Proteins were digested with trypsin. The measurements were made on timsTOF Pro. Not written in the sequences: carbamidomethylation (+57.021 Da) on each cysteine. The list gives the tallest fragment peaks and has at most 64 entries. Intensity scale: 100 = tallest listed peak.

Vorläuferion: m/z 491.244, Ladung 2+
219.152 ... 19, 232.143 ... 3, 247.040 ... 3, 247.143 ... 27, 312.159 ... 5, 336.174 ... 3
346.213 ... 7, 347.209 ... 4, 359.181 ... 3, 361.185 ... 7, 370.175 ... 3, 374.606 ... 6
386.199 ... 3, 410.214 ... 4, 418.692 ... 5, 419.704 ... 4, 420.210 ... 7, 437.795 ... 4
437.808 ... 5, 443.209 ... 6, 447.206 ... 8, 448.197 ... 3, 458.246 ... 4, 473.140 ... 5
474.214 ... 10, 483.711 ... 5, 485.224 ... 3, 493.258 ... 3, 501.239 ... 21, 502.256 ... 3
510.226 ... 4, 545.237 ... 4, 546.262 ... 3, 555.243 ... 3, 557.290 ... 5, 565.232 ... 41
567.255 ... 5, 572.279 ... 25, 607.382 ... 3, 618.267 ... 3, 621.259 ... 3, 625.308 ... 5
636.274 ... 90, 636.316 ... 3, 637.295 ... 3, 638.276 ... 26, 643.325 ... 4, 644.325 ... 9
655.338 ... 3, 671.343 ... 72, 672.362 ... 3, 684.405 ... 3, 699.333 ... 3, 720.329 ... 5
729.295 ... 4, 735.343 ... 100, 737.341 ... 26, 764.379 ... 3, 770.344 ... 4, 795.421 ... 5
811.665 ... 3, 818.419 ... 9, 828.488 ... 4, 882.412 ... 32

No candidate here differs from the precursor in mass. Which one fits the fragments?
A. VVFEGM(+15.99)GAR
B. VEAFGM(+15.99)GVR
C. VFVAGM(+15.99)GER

VFVAGM(+15.99)GER (C). Matches among the b and y ions: 3 for A, 1 for B and 7 for C.

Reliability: high
Ion assignments: 361.185 [y3], 565.232 [y5], 636.274 [y6], 735.343 [y7], 882.412 [y8], 247.143 [b2], 346.213 [b3], 501.239 [y5-CH4SO], 572.279 [y6-CH4SO], 618.267 [y6-H2O], 671.343 [y7-CH4SO], 818.419 [y8-CH4SO], 219.152 [a2]